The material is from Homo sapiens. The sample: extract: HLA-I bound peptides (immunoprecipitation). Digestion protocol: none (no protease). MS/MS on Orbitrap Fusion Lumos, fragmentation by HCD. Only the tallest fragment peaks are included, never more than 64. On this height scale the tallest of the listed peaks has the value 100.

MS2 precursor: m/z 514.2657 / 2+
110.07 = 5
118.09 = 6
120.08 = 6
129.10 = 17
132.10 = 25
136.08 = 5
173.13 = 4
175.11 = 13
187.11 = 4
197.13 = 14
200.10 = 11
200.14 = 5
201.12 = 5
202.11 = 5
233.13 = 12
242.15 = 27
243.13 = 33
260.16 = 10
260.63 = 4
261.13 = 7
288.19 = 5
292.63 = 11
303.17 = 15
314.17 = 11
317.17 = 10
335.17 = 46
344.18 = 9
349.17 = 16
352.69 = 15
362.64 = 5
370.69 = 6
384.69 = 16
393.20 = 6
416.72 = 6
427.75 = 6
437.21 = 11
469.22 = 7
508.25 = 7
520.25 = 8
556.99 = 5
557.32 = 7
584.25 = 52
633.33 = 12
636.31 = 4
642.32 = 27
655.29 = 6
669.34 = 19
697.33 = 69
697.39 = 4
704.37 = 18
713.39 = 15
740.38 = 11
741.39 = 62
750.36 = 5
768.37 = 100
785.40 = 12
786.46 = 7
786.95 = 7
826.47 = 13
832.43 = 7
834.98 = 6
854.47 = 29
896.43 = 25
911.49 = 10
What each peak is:
- y1 +L, 132.10
- y2 +Q, 260.16
- b2 +M(+15.99)L, 261.13
- b4 +AH, 469.22
- b5 +D, 584.25
- b5++, 292.63
- b6 +I, 697.33
- b6++, 349.17
- b7 +A, 768.37
- b7++, 384.69
- b8 +Q, 896.43
- y2-H2O, 242.15
- y2-NH3, 243.13
- y3-NH3, 314.17
- b2-CH4SO, 197.13
- b5-CH4SO, 520.25
- b6-CH4SO, 633.33
- b7-CH4SO, 704.37
- b7-H2O, 750.36
- b8-CH4SO, 832.43
- a2, 233.13
- a6, 669.34
- a7, 740.38
- internal-AQ, 200.10
- internal-LAHD, 437.21
- imm H, 110.07
Suggested sequence: M(+15.99)LAHDIAQL (confident, 99%)
Modifications: oxidation on M1 | Molecular formula: C44H74N12O14S | Error: +0.0 ppm | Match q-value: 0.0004 | Protein: EH domain-containing protein 3 (EHD3, Q9NZN3) | Protein's organism: Homo sapiens | Precursor neutral mass: 1026.517 Da | Order not shown by the fragments: M1-L2, A3-H4